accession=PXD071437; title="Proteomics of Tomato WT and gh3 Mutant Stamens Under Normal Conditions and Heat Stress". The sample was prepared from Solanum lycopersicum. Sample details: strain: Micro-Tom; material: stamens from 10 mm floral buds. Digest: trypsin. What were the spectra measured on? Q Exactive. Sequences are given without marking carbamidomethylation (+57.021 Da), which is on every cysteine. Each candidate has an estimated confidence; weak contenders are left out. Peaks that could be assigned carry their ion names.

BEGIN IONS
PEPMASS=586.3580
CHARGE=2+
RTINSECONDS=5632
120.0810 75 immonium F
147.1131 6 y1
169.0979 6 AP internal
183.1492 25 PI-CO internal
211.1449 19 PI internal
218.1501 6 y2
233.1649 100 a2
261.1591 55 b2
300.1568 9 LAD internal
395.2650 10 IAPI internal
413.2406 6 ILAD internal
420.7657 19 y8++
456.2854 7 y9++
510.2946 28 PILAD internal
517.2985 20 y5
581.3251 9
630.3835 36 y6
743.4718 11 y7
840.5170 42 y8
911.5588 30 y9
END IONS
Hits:
1. FIAPILADIAK | 0.99
Elemental formula: C57H94N12O14
Precursor error: +0.2 ppm
Cleavages seen: 7 of 10
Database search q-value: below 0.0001
Source protein: Thioredoxin domain-containing protein (A0A3Q7GB48)
Order not shown by the fragments: F1-I2, A7-I9